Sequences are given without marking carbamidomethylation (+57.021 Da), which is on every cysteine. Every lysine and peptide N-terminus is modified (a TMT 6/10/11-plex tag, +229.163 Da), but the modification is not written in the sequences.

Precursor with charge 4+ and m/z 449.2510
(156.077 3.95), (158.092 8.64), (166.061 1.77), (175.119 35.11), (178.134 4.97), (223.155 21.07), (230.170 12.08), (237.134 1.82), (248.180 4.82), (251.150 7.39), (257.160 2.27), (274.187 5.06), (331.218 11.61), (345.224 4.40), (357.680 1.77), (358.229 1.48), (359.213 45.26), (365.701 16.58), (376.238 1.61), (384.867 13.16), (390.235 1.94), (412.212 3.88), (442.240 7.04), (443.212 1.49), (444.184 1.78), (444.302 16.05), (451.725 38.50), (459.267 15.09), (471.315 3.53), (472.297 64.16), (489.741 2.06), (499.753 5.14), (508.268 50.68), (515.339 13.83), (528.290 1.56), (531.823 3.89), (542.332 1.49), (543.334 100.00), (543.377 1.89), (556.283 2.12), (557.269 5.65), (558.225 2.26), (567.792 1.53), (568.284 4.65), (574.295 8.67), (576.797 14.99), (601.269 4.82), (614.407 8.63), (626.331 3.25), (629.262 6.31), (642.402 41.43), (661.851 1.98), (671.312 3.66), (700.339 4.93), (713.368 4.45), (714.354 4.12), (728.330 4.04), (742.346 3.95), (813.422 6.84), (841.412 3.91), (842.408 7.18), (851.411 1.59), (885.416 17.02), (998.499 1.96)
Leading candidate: EIAVHIGDRDNAVR (99%)
Modifications: only the fixed ones; Precursor error: +0.1 ppm; Source protein: Cytoskeleton-associated protein 5 (CKAP5, Q14008); Location: 1370-1383; Species: Homo sapiens
Fragment ions: 543.334 [b3+], 472.297 [b2+], 508.268 [y9++], 359.213 [b1+], 642.402 [b4+], 451.725 [y8++], 175.119 [y1+], 223.155 [HI-CO internal], 885.416 [y8-NH3+], 365.701 [y6++], 444.302 [a2+], 459.267 [y4+], 576.797 [y10++], 515.339 [a3+], 384.867 [y10+++], 230.170 [whole tag], 331.218 [a1+], 574.295 [y5+], 158.092 [y1-NH3+], 614.407 [a4+], 251.150 [HI internal], 442.240 [y4-NH3+], 557.269 [y5-NH3+], 499.753 [y9-NH3++], 274.187 [y2+], 568.284 [y10-NH3++], 713.368 [y6-NH3+], 345.224 [y3+], 626.331 [y11++], 257.160 [y2-NH3+], 556.283 [y5-H2O+], 661.851 [y12++], 998.499 [y9-NH3+], 390.235 [b5++], 237.134 [VH internal], 444.184 [GDRD internal], 567.792 [y10-H2O++], 443.212 [y8-NH3++]

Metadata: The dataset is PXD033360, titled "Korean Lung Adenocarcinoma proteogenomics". Species: Homo sapiens. The sample: material: lung tissue; clinical group: never-smoker lung adenocarcinoma without EGFR or ALK alteration; extract: tryptic peptides, high-pH reversed-phase fraction, global proteome; fraction: 6. Digestion protease: trypsin. The mass spectrometer used was Q Exactive, with HCD as the fragmentation method.